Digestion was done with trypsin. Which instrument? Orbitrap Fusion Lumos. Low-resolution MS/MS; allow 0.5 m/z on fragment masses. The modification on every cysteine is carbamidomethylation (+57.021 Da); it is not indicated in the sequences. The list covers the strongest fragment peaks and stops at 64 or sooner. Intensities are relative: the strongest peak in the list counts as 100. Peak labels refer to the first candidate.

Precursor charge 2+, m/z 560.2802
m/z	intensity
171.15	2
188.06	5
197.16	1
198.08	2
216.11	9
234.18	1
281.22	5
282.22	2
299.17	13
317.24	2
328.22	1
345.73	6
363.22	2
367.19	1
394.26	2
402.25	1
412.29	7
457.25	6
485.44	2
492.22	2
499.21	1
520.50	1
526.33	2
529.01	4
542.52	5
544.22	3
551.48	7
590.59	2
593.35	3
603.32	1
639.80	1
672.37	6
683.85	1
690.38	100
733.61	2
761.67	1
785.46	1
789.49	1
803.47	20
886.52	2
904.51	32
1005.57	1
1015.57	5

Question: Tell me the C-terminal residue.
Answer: K, that is, lysine.

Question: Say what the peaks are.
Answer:
234.18	y2 +SK
363.22	y3 +E
492.22	y4 +E
593.35	y5 +T
690.38	y6 +P
345.73	y6²⁺
803.47	y7 +I
904.51	y8 +T
216.11	b2 +NT
317.24	b3 +T
672.37	y6-H2O
299.17	b3-H2O
412.29	b4-H2O
188.06	a2
551.48	parent-H2O²⁺

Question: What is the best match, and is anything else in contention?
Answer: NTTIPTEESK
Confidence in the match: 99%

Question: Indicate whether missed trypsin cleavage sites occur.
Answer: No site was missed.

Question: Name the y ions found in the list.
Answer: y2, y3, y4, y5, y6, y7 and y8.

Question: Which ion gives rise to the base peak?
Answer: The ion at m/z 690.38 is y6, corresponding to the last 6 residues (PTEESK), charge 1+.

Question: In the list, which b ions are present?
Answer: b2 and b3.